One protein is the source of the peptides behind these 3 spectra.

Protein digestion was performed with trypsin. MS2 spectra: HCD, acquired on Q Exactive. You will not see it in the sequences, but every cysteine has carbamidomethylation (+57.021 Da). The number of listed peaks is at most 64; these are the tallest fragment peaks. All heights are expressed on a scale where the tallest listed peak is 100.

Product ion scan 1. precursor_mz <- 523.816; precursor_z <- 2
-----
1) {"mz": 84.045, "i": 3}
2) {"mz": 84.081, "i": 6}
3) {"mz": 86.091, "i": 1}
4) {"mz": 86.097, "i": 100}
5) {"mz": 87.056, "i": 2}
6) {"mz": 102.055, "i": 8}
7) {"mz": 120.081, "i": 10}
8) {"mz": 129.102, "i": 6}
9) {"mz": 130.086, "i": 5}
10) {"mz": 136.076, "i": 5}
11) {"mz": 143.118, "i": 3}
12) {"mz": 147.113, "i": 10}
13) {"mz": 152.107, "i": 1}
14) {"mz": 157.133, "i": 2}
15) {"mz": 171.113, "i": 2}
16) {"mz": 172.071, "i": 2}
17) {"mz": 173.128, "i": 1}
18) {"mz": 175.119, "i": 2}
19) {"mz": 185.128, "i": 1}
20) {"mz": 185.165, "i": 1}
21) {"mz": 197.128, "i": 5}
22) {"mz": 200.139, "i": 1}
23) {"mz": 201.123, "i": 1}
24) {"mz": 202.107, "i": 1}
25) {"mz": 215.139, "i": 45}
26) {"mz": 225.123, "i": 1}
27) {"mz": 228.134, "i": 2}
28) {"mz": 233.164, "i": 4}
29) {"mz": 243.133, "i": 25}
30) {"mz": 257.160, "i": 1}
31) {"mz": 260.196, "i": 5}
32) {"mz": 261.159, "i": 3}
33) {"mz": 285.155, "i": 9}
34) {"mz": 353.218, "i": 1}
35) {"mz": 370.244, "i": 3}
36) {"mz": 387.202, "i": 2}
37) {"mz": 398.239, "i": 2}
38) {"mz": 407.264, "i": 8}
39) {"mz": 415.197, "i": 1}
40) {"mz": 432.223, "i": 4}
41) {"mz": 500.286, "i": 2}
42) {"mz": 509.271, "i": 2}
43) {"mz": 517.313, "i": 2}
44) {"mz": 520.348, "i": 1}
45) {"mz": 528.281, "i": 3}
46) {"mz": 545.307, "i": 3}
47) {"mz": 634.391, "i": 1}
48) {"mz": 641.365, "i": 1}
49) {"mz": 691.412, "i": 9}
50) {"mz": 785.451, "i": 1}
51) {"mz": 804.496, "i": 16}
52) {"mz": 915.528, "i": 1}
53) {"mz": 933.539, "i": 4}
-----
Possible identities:
1) LELGNIFIK (0.99)
Marked peaks: 147.113 (y1), 260.196 (y2), 407.264 (y3), 520.348 (y4), 634.391 (y5), 691.412 (y6), 804.496 (y7), 933.539 (y8), 243.133 (b2), 129.102 (y1-H2O), 130.086 (y1-NH3), 915.528 (y8-H2O), 225.123 (b2-H2O), 509.271 (b5-H2O), 215.139 (a2), 143.118 (LG-CO internal), 171.113 (LG internal), 172.071 (GN internal), 200.139 (NI-CO internal), 228.134 (NI internal), 233.164 (IF-CO internal), 261.159 (IF internal), 285.155 (LGN internal), 398.239 (LGNI internal), 432.223 (GNIF internal), 84.045 (imm. E-H2O), 84.081 (imm. K-NH3), 86.097 (imm. L/I), 87.056 (imm. N), 102.055 (imm. E), 120.081 (imm. F)

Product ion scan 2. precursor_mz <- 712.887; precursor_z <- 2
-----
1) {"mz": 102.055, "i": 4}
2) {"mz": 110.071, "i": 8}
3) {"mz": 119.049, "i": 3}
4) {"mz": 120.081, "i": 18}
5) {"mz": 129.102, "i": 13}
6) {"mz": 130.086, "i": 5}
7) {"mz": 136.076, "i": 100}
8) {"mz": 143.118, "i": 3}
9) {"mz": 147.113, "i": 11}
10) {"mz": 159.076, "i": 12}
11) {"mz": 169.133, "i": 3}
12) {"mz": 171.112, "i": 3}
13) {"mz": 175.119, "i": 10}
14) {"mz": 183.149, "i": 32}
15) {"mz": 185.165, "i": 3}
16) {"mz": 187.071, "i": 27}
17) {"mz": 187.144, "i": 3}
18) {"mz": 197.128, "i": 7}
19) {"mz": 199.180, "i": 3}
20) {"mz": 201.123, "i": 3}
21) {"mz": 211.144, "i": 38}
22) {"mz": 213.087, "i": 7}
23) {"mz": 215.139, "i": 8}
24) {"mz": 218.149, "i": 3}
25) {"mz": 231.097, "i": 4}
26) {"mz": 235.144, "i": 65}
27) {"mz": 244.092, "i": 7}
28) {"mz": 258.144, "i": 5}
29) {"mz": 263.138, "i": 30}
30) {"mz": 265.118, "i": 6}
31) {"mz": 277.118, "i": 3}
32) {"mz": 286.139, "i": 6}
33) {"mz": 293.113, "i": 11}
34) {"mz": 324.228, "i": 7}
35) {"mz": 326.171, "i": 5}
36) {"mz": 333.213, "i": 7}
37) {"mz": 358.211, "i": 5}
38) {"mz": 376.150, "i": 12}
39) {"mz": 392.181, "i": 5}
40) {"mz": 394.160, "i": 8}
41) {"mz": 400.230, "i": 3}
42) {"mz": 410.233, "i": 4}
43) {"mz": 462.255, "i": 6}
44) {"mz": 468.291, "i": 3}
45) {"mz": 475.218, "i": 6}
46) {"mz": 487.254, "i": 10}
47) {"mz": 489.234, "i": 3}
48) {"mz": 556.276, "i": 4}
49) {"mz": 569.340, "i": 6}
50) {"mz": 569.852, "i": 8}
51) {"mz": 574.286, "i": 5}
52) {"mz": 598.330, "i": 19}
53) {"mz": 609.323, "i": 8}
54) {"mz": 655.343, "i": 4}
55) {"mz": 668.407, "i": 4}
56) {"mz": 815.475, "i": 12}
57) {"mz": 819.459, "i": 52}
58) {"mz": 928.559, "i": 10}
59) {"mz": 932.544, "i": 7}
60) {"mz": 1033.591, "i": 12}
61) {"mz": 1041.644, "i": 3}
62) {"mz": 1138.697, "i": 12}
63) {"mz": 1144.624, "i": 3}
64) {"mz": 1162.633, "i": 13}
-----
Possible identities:
1) VYETLPLFESVK (0.99)
Marked peaks: 147.113 (y1), 333.213 (y3), 462.255 (y4), 609.323 (y5), 819.459 (y7), 410.233 (y7^2), 932.544 (y8), 1033.591 (y9), 1162.633 (y10), 263.138 (b2), 392.181 (b3), 129.102 (y1-H2O), 130.086 (y1-NH3), 1144.624 (y10-H2O), 475.218 (b4-H2O), 235.144 (a2), 183.149 (LP-CO internal), 187.144 (TL-CO internal), 197.128 (TL-H2O internal), 211.144 (LP internal), 213.087 (ET-H2O internal), 215.139 (TL internal), 231.097 (ET internal), 265.118 (YE-CO internal), 277.118 (FE internal), 293.113 (YE internal), 324.228 (LPL internal), 358.211 (PLF internal), 376.150 (YET-H2O internal), 394.160 (YET internal), 487.254 (PLFE internal), 574.286 (PLFES internal), 102.055 (imm. E), 120.081 (imm. F), 136.076 (imm. Y)
Probable second peptide in the scan: DAVPLIFVTHLAK (2+), giving 187.071 (b2), 218.149 (y2), 286.139 (b3), 468.291 (y4), 569.340 (y5), 668.407 (y6), 815.475 (y7), 928.559 (y8), 1041.644 (y9), 1138.697 (y10)

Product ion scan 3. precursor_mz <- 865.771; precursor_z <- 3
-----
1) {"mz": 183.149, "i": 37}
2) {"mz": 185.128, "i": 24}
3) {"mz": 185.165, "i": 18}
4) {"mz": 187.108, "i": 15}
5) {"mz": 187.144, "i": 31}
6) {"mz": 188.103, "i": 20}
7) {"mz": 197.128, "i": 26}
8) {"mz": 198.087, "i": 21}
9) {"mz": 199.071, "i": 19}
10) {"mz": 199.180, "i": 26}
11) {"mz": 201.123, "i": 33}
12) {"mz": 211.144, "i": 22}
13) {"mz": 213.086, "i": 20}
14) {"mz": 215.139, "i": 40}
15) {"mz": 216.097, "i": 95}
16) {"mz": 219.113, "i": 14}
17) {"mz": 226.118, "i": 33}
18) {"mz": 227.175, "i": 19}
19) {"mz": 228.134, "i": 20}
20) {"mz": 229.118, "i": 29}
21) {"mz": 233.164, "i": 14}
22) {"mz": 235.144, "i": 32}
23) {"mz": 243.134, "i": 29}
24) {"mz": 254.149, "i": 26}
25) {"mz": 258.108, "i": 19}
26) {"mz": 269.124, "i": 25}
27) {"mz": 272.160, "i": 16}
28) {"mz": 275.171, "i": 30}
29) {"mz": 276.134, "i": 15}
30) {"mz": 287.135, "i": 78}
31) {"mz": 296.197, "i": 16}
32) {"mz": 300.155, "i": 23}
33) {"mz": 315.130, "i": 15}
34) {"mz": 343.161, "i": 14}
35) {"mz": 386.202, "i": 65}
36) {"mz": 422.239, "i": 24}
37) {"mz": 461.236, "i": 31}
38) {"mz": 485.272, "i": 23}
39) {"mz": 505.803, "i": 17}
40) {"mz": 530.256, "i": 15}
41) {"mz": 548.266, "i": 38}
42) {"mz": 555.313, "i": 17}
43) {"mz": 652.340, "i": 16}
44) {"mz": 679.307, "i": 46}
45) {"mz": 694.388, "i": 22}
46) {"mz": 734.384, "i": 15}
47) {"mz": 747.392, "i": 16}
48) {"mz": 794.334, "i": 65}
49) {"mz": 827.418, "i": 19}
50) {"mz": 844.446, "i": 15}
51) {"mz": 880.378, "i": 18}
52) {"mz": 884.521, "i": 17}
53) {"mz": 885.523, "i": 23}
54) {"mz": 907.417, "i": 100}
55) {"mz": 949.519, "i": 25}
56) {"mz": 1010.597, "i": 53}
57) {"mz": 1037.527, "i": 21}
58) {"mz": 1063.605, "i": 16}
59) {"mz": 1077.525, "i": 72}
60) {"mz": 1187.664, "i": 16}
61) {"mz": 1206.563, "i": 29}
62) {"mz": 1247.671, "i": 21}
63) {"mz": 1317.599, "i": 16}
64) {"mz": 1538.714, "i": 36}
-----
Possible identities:
1) NTAVVTTGTIVGFQEGIIDMSGEGAK (0.99)
Marked peaks: 275.171 (y3), 461.236 (y5), 548.266 (y6), 679.307 (y7), 794.334 (y8), 907.417 (y9), 1077.525 (y11), 1206.563 (y12), 1538.714 (y15), 216.097 (b2), 287.135 (b3), 386.202 (b4), 485.272 (b5), 201.123 (y2-NH3), 530.256 (y6-H2O), 1317.599 (y13-NH3), 198.087 (b2-H2O), 199.071 (b2-NH3), 269.124 (b3-H2O), 827.418 (b9-H2O), 188.103 (a2), 187.144 (TI-CO internal), 197.128 (TI-H2O internal), 199.180 (II-CO internal), 215.139 (TI internal), 227.175 (II internal), 229.118 (ID internal), 254.149 (TAV-H2O internal), 258.108 (QE internal), 272.160 (TAV internal), 276.134 (FQ internal), 300.155 (EGI internal), 315.130 (QEG internal)

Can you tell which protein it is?
Glycine reductase complex component B subunits alpha and beta (Selenoprotein PB alpha/beta) (COPRO5265_0221, B5Y743, Coprothermobacter proteolyticus).

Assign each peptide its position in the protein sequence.
LELGNIFIK (3-11), NTAVVTTGTIVGFQEGIIDMSGEGAK (99-124), VYETLPLFESVK (178-189).

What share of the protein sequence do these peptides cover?
47 of 428 residues covered (11%).